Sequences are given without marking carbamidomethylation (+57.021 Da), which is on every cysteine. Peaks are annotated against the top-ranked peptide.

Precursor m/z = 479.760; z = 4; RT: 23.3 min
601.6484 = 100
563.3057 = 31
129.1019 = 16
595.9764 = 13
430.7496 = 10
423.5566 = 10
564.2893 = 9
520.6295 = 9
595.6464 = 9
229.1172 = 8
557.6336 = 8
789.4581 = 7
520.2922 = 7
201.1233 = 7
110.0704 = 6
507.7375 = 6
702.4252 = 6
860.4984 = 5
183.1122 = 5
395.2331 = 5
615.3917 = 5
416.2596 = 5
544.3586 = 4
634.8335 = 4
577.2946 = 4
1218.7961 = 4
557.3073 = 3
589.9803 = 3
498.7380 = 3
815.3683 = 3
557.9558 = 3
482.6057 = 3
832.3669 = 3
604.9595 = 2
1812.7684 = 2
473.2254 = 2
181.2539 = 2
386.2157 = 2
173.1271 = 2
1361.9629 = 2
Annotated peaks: 416.2596 = y3, 544.3586 = y4, 615.3917 = y5, 702.4252 = y6, 789.4581 = y7, 395.2331 = y7^2, 860.4984 = y8, 430.7496 = y8^2, 482.6057 = y13^3, 520.2922 = y14^3, 563.3057 = y15^3, 601.6484 = y16^3, 229.1172 = b2, 564.2893 = b10^2, 595.6464 = b16^3, 201.1233 = a2, 520.6295 = y14^3 iso1, 595.9764 = b16^3 iso1
Rank 1: LDELRDEGKASSAKQRL 99%
Modified residues: none
Calculated monoisotopic mass: 1915.0123 Da
Intensity explained: 71%
Bonds covered: 11 of 16
From protein: Albumin (ALB, P02768)
Protein positions: 206-222
Organism: Homo sapiens
Neutral mass: 1915.011 Da

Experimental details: The sample under study is from Homo sapiens. Fragmentation technique: HCD.